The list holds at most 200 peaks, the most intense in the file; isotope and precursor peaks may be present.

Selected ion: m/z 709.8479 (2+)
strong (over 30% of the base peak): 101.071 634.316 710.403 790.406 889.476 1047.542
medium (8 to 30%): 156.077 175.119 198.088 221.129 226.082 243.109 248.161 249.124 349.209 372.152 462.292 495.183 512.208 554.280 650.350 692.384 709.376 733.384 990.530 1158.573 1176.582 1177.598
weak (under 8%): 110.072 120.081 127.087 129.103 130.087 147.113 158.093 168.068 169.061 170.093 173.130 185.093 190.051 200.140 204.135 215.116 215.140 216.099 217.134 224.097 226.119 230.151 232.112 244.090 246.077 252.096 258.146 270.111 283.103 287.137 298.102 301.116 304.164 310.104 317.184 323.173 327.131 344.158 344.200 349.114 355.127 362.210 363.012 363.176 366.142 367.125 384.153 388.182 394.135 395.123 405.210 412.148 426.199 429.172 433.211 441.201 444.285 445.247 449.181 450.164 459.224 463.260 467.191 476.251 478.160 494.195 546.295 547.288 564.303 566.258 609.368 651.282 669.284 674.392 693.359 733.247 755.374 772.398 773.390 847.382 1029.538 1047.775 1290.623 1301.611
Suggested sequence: (+57.02)-ANEGTVGVSAATER (prob. 80%); or another sequence or form (prob. 20%)
Neutral mass: 1417.681 Da
Peak labels: 101.071 is a1, 158.093 is y1-NH3, 175.119 is y1, 215.116 is a2, 226.082 is b2-NH3, 243.109 is b2, 258.146 is int. GTV, 283.103 is int. NEG-H2O, 287.137 is y2-NH3, 301.116 is int. NEG, 304.164 is y2, 344.158 is a3, 355.127 is b3-NH3, 372.152 is b3, 388.182 is y3-NH3, 405.210 is y3, 412.148 is b4-NH3, 429.172 is b4, 445.247 is y9 2+, 459.224 is y4-NH3, 476.251 is y4, 512.208 is b5-H2O, 547.288 is y5, 634.316 is y6, 669.284 is b7-NH3, 733.384 is y7, 772.398 is y8-H2O, 773.390 is y8-NH3, 790.406 is y8, 889.476 is y9, 990.530 is y10, 1029.538 is y11-H2O, 1047.542 is y11, 1158.573 is y12-H2O, 1176.582 is y12, 1290.623 is y13

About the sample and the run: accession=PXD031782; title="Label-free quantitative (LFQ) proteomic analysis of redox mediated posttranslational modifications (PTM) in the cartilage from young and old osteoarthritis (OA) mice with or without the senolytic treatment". Sample from Mus musculus. The sample was digested using trypsin. Instrument for these spectra: Q Exactive HF.